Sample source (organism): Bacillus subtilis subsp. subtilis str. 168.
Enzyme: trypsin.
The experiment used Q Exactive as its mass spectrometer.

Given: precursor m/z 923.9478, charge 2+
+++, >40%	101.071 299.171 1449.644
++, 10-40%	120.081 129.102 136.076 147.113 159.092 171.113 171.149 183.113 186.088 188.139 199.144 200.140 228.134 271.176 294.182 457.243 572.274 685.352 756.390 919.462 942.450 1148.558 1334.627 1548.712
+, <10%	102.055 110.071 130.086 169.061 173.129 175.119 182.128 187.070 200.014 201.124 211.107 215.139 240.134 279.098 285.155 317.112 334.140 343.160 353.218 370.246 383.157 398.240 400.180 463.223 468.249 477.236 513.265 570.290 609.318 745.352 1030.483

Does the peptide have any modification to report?
Yes. Mods: deamidation on N5.

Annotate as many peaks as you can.
147.11 = y1 +K, 294.18 = y2 +F, 457.24 = y3 +Y, 572.27 = y4 +D, 685.35 = y5 +L, 756.39 = y6 +A, 919.46 = y7 +Y, 1148.56 = y9 +TQ, 1334.63 = y11 +GE, 1449.64 = y12 +N(deam), 1548.71 = y13 +V, 171.11 = b2 +LG, 299.17 = b3 +Q, 398.24 = b4 +V, 513.27 = b5 +N(deam), 570.29 = b6 +G, 129.10 = y1-H2O, 130.09 = y1-NH3, 1030.48 = y8-NH3, 271.18 = a3, 370.25 = a4, 169.06 = GE-H2O internal, 186.09 = GQ internal, 187.07 = GE internal, 200.14 = QV-CO internal, 228.13 = QV internal, 279.10 = DY internal, 285.16 = GQV internal, 343.16 = QVN(deam) internal, 400.18 = GQVN(deam) internal, 101.07 = imm. Q, 102.06 = imm. E, 120.08 = imm. F, 136.08 = imm. Y

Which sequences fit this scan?
LGQVN(deam)GETQYALDYFK, 99%

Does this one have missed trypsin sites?
None were missed.

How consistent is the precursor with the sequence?
The theoretical m/z is 923.9465, which gives an error of +1.4 ppm.